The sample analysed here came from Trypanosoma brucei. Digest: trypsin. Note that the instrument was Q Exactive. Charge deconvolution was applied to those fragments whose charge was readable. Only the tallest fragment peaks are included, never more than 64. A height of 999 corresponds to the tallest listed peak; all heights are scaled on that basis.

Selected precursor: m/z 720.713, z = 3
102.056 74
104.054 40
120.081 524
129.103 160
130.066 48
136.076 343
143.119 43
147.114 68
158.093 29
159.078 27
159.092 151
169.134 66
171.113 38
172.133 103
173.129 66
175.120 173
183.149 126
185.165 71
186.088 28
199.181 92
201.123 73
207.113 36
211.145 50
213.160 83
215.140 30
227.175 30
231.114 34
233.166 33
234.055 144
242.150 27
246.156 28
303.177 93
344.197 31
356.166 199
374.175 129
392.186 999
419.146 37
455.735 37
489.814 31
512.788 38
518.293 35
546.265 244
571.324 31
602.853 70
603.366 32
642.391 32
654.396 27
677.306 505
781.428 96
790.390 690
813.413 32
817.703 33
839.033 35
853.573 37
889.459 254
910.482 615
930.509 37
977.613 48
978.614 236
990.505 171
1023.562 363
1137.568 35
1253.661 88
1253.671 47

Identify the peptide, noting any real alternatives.
WRIPVEELFTVLMNEQR
Confidence in the match: 0.99

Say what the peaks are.
immonium E = 102.056 | immonium M = 104.054 | immonium F = 120.081 | y1-NH3+ = 158.093 | immonium W = 159.092 | int TV-CO = 173.129 | y1+ = 175.120 | int IP-CO = 183.149 | int VL-CO = 185.165 | int TV = 201.123 | int IP = 211.145 | int VL = 213.160 | y2+ = 303.177 | y4+ = 546.265 | y5+ = 677.306 | b6+ = 781.428 | y6+ = 790.390 | y7+ = 889.459 | b7+ = 910.482 | y8+ = 990.505 | b8+ = 1023.562 | y9+ = 1137.568 | b10-H2O+ = 1253.671